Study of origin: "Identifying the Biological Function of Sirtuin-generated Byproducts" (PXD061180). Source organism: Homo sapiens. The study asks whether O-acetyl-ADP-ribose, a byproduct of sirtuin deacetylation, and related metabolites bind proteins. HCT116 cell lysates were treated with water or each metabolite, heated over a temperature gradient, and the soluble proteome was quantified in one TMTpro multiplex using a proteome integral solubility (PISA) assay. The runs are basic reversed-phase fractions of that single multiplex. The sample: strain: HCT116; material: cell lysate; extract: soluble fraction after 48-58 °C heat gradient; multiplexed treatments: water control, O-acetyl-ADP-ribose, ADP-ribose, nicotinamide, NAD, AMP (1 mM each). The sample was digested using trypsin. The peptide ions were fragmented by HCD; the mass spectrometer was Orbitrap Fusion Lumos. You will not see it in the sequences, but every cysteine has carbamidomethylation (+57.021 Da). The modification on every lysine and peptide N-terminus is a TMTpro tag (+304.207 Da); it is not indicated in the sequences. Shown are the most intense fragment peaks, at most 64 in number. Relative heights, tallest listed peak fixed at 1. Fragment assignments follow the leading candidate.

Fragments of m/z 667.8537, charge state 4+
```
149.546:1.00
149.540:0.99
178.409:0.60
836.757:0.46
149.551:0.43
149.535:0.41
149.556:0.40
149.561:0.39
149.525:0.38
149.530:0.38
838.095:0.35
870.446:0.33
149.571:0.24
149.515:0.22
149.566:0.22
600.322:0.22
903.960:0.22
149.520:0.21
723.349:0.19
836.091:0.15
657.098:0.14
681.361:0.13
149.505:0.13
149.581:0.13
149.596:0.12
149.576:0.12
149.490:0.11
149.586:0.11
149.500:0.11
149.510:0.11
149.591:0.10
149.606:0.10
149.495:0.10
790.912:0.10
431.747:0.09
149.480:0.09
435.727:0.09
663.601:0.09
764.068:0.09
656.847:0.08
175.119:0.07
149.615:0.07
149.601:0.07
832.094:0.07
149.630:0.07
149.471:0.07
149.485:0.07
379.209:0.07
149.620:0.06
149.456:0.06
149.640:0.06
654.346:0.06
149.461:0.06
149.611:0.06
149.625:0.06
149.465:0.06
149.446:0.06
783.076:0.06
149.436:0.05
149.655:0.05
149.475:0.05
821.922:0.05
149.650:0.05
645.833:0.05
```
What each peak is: y1 at 175.119 | y3 at 379.209 | b5 2+ at 431.747 | y8 2+ at 435.727 | b14 3+ at 600.322 | y12-NH3 2+ at 645.833 | y12 2+ at 654.346 | prec-NH3 4+ at 663.601 | b10 2+ at 681.361 | b19 3+ at 764.068 | b20 3+ at 783.076 | y15 2+ at 790.912 | b13 2+ at 821.922 | b21 3+ at 832.094 | y8 at 870.446 | y17 2+ at 903.960
Peptide matches: {"AGWSRPETATPPSRPPPAEGFR": 0.55, "other": 0.45}